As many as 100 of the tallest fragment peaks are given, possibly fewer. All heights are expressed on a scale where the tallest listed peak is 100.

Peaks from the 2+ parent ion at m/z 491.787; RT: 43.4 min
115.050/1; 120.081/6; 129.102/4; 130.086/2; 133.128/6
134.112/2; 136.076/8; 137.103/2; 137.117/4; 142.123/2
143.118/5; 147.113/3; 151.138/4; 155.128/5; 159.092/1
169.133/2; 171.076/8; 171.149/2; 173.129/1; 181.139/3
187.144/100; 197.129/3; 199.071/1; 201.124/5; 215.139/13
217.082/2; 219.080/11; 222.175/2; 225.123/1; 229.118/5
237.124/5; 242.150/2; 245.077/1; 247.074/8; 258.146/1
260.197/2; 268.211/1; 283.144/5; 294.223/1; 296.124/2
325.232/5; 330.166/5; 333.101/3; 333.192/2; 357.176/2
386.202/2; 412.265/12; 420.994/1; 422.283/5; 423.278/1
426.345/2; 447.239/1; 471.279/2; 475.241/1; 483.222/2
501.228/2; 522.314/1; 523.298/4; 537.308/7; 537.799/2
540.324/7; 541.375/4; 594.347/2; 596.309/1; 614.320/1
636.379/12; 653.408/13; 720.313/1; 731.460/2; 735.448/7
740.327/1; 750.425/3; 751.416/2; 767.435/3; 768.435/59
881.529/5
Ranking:
  TLDLQSGLK(+8) | 0.99
Mods: a heavy SILAC label on K9; Theoretical neutral mass: 981.5586 Da; Intensity explained: 62%; Bond coverage: 7 of 8; Organism: Homo sapiens
Ion assignments:
y1	155.128
y2	268.211
y3	325.232
y4	412.265
y5	540.324
y6	653.408
y7	768.435
b2	215.139
b3	330.166
y1-H2O	137.117
y5-H2O	522.314
y5-NH3	523.298
y6-NH3	636.379
y7-H2O	750.425
y7-NH3	751.416
b2-H2O	197.129
a2	187.144
int LD-CO	201.124
int LD	229.118
int LQ	242.150
int SGL	258.146
int DLQ	357.176
int LQSG	386.202

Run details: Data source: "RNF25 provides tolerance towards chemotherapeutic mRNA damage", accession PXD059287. Material from Homo sapiens was analysed. Recorded for this sample: strain: HAP1; material: cells; dose: 5 µM; time: 4 hours; extract: diGly (ubiquitin remnant) peptide enrichment. The proteins had been digested by trypsin. Instrument: Q Exactive Plus; fragmentation: HCD.